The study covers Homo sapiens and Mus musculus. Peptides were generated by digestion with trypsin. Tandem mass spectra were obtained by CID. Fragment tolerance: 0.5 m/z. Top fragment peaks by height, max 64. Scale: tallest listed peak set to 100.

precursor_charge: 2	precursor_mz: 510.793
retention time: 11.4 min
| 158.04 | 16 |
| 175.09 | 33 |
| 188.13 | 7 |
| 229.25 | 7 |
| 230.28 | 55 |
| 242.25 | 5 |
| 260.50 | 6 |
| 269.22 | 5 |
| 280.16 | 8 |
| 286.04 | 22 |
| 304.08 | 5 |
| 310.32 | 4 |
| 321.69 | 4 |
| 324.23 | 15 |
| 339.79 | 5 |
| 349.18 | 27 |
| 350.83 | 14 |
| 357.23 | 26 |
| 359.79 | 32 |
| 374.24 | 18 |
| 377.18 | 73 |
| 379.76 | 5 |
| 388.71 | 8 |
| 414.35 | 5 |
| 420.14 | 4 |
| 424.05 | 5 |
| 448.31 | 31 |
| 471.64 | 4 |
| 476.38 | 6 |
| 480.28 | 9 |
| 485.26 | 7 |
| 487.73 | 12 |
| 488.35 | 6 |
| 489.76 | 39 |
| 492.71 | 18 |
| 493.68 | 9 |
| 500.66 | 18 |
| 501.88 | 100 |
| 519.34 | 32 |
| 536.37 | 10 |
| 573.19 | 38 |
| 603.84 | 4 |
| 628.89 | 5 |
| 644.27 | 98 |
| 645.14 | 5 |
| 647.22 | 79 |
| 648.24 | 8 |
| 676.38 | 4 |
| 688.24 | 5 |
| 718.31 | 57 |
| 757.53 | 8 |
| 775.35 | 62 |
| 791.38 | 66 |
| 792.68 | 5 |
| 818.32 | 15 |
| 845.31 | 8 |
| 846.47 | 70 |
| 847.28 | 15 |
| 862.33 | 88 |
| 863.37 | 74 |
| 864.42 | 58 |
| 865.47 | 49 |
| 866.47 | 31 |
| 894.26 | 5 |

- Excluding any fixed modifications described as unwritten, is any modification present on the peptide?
  Yes (a TMT 6/10/11-plex tag on the N-terminus).

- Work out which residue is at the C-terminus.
  Arginine, written R.

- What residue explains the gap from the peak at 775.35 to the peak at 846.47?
  Here the gap is 71.12, a match for alanine (A) with its residue mass of 71.04.

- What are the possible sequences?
  * (tmt)-FAAQAGAR (confidence 99%)

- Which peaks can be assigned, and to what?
  175.09 -> y1 | 374.24 -> y4 | 573.19 -> y6 | 644.27 -> y7 | 377.18 -> b1 | 448.31 -> b2 | 519.34 -> b3 | 647.22 -> b4 | 718.31 -> b5 | 775.35 -> b6 | 846.47 -> b7 | 158.04 -> y1-NH3 | 286.04 -> y3-NH3 | 485.26 -> y5-NH3 | 349.18 -> a1 | 420.14 -> a2 | 501.88 -> parent-H2O++ | 645.14 -> y7 13C | 648.24 -> b4 13C | 847.28 -> b7 13C

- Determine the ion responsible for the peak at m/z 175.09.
  Identity of m/z 175.09: y1 - the last residue (R), charge 1+.